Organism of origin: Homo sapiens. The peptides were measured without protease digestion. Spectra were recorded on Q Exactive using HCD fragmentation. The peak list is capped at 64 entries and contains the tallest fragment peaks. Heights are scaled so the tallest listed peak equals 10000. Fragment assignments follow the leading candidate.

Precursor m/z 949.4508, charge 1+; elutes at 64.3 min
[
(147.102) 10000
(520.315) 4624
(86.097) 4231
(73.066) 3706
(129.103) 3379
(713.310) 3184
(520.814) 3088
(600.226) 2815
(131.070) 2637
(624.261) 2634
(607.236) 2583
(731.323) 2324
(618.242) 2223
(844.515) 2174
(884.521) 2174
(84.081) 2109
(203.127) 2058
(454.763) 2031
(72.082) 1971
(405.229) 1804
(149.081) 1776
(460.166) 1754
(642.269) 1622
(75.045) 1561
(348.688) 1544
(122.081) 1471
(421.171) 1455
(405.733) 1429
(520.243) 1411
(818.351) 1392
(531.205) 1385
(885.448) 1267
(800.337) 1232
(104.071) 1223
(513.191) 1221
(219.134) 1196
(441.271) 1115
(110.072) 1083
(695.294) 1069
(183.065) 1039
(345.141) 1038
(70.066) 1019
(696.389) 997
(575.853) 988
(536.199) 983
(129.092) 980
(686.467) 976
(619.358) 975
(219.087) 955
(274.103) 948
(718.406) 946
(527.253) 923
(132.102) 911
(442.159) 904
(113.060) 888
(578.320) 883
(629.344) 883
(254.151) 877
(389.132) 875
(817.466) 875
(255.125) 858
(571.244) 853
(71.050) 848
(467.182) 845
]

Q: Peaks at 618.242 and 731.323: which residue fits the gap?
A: Difference 113.081, in line with leucine or isoleucine (L/I) (residue mass 113.084).

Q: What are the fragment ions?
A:
86.097  immonium L/I
132.102  y1
219.134  y2
274.103  a3
345.141  internal DSAA
389.132  b4
442.159  b5-H2O
460.166  b5
513.191  b6-H2O
531.205  b6
600.226  b7-H2O
618.242  b7
713.310  b8-H2O
731.323  b8
800.337  b9-H2O
818.351  b9

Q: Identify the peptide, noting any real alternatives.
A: GEDSAASLSL (0.99)

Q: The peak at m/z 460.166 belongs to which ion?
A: The ion b5 gives the peak at m/z 460.166; it corresponds to the first 5 residues (GEDSA), charge 1+.

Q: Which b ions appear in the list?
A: b4, b5, b6, b7, b8 and b9.